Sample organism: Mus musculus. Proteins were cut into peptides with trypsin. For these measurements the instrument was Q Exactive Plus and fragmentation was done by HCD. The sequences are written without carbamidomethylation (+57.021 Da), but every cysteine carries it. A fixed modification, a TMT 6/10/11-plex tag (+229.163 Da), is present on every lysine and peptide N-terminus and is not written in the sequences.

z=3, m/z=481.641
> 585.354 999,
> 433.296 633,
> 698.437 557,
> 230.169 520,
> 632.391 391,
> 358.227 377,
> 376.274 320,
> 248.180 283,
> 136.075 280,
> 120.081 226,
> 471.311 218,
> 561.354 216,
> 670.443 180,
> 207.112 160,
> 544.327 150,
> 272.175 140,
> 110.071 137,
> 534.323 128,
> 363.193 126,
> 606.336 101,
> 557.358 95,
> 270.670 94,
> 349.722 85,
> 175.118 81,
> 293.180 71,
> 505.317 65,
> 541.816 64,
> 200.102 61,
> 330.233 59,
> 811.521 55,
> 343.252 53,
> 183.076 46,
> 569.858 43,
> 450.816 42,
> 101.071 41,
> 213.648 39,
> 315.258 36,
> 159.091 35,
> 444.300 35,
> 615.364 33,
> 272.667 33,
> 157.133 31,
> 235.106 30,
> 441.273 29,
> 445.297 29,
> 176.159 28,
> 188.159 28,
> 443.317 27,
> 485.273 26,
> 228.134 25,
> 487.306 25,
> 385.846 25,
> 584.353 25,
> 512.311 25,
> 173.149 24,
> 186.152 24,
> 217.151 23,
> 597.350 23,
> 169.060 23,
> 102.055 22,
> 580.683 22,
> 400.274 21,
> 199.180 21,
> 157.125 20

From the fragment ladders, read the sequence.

The precursor's neutral mass is 1441.901 Da, given m/z 481.641 and charge 3+.

y series (read from the C-terminus; start 19.018, water plus a proton):
y1 376.274: +357.256 = K(+229.16)
y2 433.296: +57.022 = G
y3 561.354: +128.058 = Q
y4 632.391: +71.037 = A
Final y -> MH+: 810.52 = a gap of unknown composition

The b-ion series, read from the N-terminus, with a start of 1.007 (one proton):
b1 358.227: +357.220 = Q with the terminal +229.16
b2 471.311: +113.084 = L/I
b3 585.354: +114.043 = N
b4 698.437: +113.083 = L/I
b5 811.521: +113.084 = L/I

Answer: the peptide is QLNLIAQGK, with calculated mass 1441.902 Da. Note that the steps do not separate L from I.

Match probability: 99%
Labelled peaks: 101.071 immonium Q, 200.102 int. AQ, 217.151 y2++, 228.134 int. LN, 230.169 intact tag, 272.667 y3-NH3++, 330.233 a1, 358.227 b1, 376.274 y1, 433.296 y2, 443.317 a2, 471.311 b2, 544.327 y3-NH3, 557.358 a3, 561.354 y3, 585.354 b3, 615.364 y4-NH3, 632.391 y4, 670.443 a4, 698.437 b4, 811.521 b5